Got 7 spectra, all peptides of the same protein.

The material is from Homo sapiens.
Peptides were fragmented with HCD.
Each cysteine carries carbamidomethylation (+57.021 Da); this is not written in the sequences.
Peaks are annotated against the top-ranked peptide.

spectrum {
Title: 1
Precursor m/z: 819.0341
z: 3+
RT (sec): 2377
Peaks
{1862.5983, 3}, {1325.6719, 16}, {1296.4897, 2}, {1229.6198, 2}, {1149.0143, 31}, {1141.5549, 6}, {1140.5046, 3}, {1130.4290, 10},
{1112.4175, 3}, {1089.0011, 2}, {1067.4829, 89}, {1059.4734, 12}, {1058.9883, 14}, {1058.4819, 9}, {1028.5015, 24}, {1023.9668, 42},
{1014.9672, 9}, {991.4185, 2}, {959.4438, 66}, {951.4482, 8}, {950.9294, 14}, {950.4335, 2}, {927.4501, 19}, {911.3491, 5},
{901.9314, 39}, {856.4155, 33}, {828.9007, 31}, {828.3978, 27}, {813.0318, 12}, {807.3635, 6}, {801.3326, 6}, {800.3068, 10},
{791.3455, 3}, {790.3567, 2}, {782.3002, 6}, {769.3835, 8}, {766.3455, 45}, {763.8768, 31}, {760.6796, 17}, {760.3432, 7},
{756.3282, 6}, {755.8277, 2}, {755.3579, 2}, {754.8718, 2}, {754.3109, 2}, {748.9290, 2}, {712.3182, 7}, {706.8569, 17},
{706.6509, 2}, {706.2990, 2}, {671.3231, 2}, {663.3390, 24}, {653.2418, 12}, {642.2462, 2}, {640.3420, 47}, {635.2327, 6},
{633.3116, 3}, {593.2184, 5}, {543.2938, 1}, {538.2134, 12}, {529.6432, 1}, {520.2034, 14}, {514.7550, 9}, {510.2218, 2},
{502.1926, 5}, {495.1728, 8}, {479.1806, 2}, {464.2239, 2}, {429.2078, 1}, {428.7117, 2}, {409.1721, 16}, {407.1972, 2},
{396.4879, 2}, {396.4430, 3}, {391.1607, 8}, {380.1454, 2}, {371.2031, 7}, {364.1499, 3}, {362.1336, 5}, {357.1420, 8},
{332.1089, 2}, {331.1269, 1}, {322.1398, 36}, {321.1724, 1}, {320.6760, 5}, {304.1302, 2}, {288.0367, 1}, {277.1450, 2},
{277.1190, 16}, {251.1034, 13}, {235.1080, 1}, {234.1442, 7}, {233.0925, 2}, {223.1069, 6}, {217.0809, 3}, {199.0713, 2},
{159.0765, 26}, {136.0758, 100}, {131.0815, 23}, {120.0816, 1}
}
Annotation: y2 +SK at 234.1442; y3 +H at 371.2031; y5 +TA at 543.2938; y6 +P at 640.3420; y6²⁺ at 320.6760; y7 +E at 769.3835; y8 +S at 856.4155; y8²⁺ at 428.7117; y9 +A at 927.4501; y10 +T at 1028.5015; y10²⁺ at 514.7550; y13 +PSL at 1325.6719; y13²⁺ at 663.3390; y14²⁺ +S at 706.8569; y15²⁺ +N at 763.8768; y16²⁺ +E at 828.3978; y17²⁺ +F at 901.9314; y18²⁺ +D at 959.4438; y19²⁺ +E at 1023.9668; y20²⁺ +S at 1067.4829; y21²⁺ +Y at 1149.0143; y21³⁺ at 766.3455; b2 +SA at 159.0765; b3 +Y at 322.1398; b4 +S at 409.1721; b5 +E at 538.2134; b6 +D at 653.2418; b7 +F at 800.3068; b10 +ENS at 1130.4290; y15-H2O²⁺ at 754.8718; y15-NH3²⁺ at 755.3579; y18-H2O²⁺ at 950.4335; y18-NH3²⁺ at 950.9294; y19-H2O²⁺ at 1014.9672; y20-H2O²⁺ at 1058.4819; y21-NH3²⁺ at 1140.5046; b3-H2O at 304.1302; b4-H2O at 391.1607; b5-H2O at 520.2034; b6-H2O at 635.2327; b7-H2O at 782.3002; b8-H2O at 911.3491; b10-H2O at 1112.4175; a2 at 131.0815; a5 at 510.2218; precursor-H2O³⁺ at 813.0318; internal-SE-H2O at 199.0713; internal-SE at 217.0809; internal-YS-CO at 223.1069; internal-YS-H2O at 233.0925; internal-AY at 235.1080; internal-YS at 251.1034; internal-FE at 277.1190; internal-ENS at 331.1269; internal-SED at 332.1089; internal-YSE-H2O at 362.1336; internal-YSE at 380.1454; internal-SEDF at 479.1806; internal-YSED at 495.1728; Imm-F at 120.0816; Imm-Y at 136.0758; y16²⁺ iso1 at 828.9007; y20-H2O²⁺ iso1 at 1058.9883
Peptide call: SAYSEDFENSPSLTASEPTAHSK (firm)

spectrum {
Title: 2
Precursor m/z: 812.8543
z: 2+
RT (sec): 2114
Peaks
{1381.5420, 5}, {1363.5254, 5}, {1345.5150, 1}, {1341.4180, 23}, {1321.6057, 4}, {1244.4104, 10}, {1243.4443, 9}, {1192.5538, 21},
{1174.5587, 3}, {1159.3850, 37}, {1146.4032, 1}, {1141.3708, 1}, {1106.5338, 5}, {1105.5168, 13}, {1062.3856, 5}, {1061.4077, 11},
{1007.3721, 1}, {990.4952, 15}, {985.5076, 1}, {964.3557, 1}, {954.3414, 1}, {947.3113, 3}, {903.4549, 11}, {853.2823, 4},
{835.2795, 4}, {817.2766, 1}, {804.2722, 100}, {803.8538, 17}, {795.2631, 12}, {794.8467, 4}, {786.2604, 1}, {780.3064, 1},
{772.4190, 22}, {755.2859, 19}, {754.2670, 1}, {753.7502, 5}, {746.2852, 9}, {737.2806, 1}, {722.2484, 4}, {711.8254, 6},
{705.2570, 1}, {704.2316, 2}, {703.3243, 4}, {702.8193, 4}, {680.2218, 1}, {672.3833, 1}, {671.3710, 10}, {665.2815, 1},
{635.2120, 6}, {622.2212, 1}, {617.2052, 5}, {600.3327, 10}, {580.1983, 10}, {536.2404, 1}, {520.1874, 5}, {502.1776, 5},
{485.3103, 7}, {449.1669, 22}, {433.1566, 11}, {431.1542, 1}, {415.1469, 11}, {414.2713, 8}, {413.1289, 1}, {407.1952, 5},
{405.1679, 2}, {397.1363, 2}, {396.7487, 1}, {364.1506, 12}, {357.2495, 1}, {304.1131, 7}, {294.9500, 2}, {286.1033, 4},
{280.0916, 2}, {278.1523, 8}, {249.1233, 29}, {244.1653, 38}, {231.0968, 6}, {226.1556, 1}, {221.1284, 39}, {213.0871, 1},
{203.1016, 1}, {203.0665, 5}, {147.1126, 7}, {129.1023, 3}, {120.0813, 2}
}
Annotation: y1 +K at 147.1126; y2 +P at 244.1653; y3 +L at 357.2495; y4 +G at 414.2713; y5 +A at 485.3103; y6 +D at 600.3327; y7 +A at 671.3710; y8 +T at 772.4190; y9 +M at 903.4549; y10 +S at 990.4952; y11 +D at 1105.5168; y12 +S at 1192.5538; y13 +E at 1321.6057; y14²⁺ +T at 711.8254; b2 +SD at 203.0665; b3 +T at 304.1131; b4 +E at 433.1566; b5 +S at 520.1874; b6 +D at 635.2120; b7 +S at 722.2484; b8 +M at 853.2823; b9 +T at 954.3414; b14 at 1381.5420; y1-H2O at 129.1023; y2-H2O at 226.1556; y14-H2O²⁺ at 702.8193; b3-H2O at 286.1033; b4-H2O at 415.1469; b5-H2O at 502.1776; b6-H2O at 617.2052; b7-H2O at 704.2316; b8-H2O at 835.2795; b10-H2O at 1007.3721; b14-H2O at 1363.5254; precursor-H2O²⁺ at 803.8538; internal-TE-CO at 203.1016; internal-TE-H2O at 213.0871; internal-TE at 231.0968; y14-H2O²⁺ iso1 at 703.3243
Peptide call: SDTESDSMTADAGLPK (firm)

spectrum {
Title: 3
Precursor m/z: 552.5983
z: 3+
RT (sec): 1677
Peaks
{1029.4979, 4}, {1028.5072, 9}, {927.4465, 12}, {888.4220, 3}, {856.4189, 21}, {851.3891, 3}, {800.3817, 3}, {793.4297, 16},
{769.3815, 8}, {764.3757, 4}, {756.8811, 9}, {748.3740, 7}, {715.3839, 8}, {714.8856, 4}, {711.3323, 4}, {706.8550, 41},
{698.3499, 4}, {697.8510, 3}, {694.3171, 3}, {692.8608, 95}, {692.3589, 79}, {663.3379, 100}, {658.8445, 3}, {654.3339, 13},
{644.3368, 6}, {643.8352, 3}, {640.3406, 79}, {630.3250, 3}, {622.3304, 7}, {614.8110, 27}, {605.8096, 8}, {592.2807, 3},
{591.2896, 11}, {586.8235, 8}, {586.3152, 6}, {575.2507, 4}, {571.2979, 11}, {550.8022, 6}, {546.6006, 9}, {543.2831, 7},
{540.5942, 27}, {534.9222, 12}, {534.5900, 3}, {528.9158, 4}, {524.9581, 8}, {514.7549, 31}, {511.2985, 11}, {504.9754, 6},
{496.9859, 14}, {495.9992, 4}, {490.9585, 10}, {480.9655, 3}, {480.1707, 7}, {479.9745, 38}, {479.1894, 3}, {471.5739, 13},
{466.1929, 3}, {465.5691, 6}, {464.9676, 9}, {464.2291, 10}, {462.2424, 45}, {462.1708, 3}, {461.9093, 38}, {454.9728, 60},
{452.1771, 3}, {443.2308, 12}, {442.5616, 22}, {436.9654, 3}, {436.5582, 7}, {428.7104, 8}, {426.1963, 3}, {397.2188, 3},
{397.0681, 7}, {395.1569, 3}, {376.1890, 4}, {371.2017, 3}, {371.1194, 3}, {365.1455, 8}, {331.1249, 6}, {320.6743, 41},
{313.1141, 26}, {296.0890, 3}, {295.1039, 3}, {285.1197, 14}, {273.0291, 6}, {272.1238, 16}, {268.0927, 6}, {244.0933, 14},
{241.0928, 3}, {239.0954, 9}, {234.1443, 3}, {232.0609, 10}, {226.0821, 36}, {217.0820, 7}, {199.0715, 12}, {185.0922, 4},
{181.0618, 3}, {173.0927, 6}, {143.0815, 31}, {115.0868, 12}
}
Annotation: y2 +SK at 234.1443; y3 +H at 371.2017; y5 +TA at 543.2831; y6 +P at 640.3406; y6²⁺ at 320.6743; y7 +E at 769.3815; y8 +S at 856.4189; y8²⁺ at 428.7104; y9 +A at 927.4465; y9²⁺ at 464.2291; y10 +T at 1028.5072; y10²⁺ at 514.7549; y11²⁺ +L at 571.2979; y12²⁺ +S at 614.8110; y13²⁺ +P at 663.3379; y13³⁺ at 442.5616; y14²⁺ +S at 706.8550; y14³⁺ at 471.5739; b2 +EN at 244.0933; b3 +S at 331.1249; b8 at 800.3817; y6-H2O at 622.3304; y7-H2O²⁺ at 376.1890; y12-H2O²⁺ at 605.8096; y13-H2O²⁺ at 654.3339; y14-H2O²⁺ at 697.8510; y14-NH3²⁺ at 698.3499; b2-H2O at 226.0821; b3-H2O at 313.1141; b7-H2O at 711.3323; precursor-H2O³⁺ at 546.6006; internal-SPS at 272.1238
Peptide call: ENSPSLTASEPTAHSK (firm)

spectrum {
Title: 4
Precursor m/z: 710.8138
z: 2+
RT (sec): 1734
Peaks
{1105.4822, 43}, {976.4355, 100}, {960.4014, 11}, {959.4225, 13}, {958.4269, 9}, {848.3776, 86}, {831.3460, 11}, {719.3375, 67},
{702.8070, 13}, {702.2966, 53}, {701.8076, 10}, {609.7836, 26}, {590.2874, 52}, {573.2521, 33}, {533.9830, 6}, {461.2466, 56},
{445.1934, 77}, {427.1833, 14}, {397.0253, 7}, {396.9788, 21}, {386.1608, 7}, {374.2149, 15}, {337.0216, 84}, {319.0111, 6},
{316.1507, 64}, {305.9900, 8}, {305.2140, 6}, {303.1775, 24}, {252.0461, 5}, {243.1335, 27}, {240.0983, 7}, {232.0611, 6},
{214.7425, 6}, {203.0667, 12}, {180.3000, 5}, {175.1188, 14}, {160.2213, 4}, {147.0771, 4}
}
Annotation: y1 +R at 175.1188; y2 +Q at 303.1775; y3 +A at 374.2149; y4 +S at 461.2466; y5 +E at 590.2874; y6 +E at 719.3375; y7 +E at 848.3776; y8 +Q at 976.4355; y9 +E at 1105.4822; y10²⁺ +L at 609.7836; b2 +SD at 203.0667; b3 +L at 316.1507; b4 +E at 445.1934; b5 +Q at 573.2521; b6 +E at 702.2966; y8-H2O at 958.4269; b4-H2O at 427.1833; precursor-H2O²⁺ at 701.8076; internal-LE at 243.1335
Peptide call: SDLEQEEESAQR (firm)

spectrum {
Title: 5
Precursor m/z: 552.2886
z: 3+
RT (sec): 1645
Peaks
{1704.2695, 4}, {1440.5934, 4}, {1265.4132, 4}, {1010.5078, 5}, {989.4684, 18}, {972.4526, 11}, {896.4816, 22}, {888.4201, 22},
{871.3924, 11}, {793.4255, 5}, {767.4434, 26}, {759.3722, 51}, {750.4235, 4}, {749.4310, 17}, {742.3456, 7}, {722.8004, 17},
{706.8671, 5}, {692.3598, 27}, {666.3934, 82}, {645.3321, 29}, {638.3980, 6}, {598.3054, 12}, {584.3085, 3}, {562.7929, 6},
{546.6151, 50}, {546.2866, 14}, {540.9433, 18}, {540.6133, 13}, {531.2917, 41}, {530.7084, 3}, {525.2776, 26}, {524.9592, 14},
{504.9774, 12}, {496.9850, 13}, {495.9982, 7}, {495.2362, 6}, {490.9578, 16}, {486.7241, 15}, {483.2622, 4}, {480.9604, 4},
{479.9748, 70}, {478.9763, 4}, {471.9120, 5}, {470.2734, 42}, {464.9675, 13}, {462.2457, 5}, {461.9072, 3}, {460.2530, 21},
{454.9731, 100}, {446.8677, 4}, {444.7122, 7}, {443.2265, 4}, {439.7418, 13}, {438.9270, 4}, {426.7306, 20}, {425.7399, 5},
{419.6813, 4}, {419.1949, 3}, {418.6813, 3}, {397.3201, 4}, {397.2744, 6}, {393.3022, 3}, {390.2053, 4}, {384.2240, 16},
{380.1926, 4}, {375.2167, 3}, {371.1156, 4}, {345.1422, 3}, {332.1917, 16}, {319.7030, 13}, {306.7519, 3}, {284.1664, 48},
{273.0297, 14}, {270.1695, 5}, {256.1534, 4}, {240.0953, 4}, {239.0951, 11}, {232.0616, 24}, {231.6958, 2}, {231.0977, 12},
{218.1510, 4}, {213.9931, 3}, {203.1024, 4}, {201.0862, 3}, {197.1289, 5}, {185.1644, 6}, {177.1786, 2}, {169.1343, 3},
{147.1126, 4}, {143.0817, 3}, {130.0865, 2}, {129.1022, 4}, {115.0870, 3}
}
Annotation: y1 +K at 147.1126; y2 +A at 218.1510; y3 +N at 332.1917; y4 +Q at 460.2530; y5 +A at 531.2917; y6 +N at 645.3321; y7 +N at 759.3722; y7²⁺ at 380.1926; y8 +E at 888.4201; y8²⁺ at 444.7122; y9 +T at 989.4684; y9²⁺ at 495.2362; b4 at 470.2734; b5²⁺ +P at 284.1664; b6 +V at 666.3934; b7 +T at 767.4434; b7²⁺ at 384.2240; b8 +E at 896.4816; b10²⁺ +NN at 562.7929; b11²⁺ +A at 598.3054; y1-H2O at 129.1022; y1-NH3 at 130.0865; y4-NH3 at 443.2265; y7-NH3 at 742.3456; y8-NH3 at 871.3924; y9-NH3 at 972.4526; y9-NH3²⁺ at 486.7241; b7-H2O at 749.4310; b7-NH3 at 750.4235; b7-H2O²⁺ at 375.2167; b8-H2O²⁺ at 439.7418; a6 at 638.3980; precursor-H2O³⁺ at 546.2866; precursor-NH3³⁺ at 546.6151; internal-PV-CO at 169.1343; internal-PV at 197.1289; internal-TE-CO at 203.1024; internal-TE at 231.0977; internal-TEN at 345.1422
Peptide call: ARELPVTENNAQNAK (firm)

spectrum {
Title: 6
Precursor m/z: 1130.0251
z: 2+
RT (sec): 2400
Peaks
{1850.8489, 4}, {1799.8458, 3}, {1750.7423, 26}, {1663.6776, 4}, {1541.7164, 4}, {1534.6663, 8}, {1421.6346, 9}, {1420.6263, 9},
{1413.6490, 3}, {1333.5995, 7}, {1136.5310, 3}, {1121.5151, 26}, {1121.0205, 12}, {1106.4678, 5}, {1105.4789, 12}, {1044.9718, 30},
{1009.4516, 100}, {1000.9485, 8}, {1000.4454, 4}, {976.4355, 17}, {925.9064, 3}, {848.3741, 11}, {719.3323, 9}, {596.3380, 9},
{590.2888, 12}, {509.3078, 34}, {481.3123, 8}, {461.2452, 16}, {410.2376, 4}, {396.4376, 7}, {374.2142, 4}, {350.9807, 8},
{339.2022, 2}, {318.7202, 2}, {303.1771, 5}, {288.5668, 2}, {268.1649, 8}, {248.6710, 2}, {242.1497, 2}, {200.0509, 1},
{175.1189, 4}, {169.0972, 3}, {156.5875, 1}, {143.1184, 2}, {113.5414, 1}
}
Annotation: y1 +R at 175.1189; y2 +Q at 303.1771; y3 +A at 374.2142; y4 +S at 461.2452; y5 +E at 590.2888; y6 +E at 719.3323; y7 +E at 848.3741; y8 +Q at 976.4355; y9 +E at 1105.4789; y11 +DL at 1333.5995; y12 +S at 1420.6263; y13 +N at 1534.6663; y14 +E at 1663.6776; y15 +S at 1750.7423; y18²⁺ +PAV at 1009.4516; y19²⁺ +A at 1044.9718; b3 +GLA at 242.1497; b4 +P at 339.2022; b5 +A at 410.2376; b6 +V at 509.3078; b7 +S at 596.3380; y18-H2O²⁺ at 1000.4454; y18-NH3²⁺ at 1000.9485; a2 at 143.1184; a6 at 481.3123; precursor-H2O²⁺ at 1121.0205; precursor-NH3²⁺ at 1121.5151; internal-AP at 169.0972; internal-PAV at 268.1649; y12 iso1 at 1421.6346
Peptide call: GLAPAVSENSDLEQEEESAQR (firm)

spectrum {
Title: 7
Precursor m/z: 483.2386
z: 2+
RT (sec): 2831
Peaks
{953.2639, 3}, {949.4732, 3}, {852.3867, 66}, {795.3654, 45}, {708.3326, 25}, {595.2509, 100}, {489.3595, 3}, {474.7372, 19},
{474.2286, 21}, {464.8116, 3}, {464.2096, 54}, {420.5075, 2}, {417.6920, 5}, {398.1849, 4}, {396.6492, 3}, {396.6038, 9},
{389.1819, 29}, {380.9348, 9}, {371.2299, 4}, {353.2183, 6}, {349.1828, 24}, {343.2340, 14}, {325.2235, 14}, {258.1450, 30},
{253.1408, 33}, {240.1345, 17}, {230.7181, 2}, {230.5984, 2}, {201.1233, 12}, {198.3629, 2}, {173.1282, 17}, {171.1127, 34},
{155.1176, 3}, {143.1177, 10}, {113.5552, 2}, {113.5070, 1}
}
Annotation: y3 +SSR at 349.1828; y4 +D at 464.2096; y5 +M at 595.2509; y6 +L at 708.3326; y7 +S at 795.3654; y7²⁺ at 398.1849; y8 +G at 852.3867; b2 +LG at 171.1127; b3 +S at 258.1450; b4 +L at 371.2299; y7-H2O²⁺ at 389.1819; y8-H2O²⁺ at 417.6920; b3-H2O at 240.1345; b4-H2O at 353.2183; a2 at 143.1177; a4 at 343.2340; internal-SL-CO at 173.1282; internal-SL at 201.1233
Peptide call: LGSLMDSSR (firm)

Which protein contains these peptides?
Uncharacterized protein C19orf44 (C19orf44, Q9H6X5).

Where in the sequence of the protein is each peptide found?
SDTESDSMTADAGLPK (114-129), ARELPVTENNAQNAK (155-169), LGSLMDSSR (222-230), GLAPAVSENSDLEQEEESAQR (369-389), SDLEQEEESAQR (378-389), SAYSEDFENSPSLTASEPTAHSK (466-488), ENSPSLTASEPTAHSK (473-488).

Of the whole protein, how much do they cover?
They cover 84 of 657 residues (13%).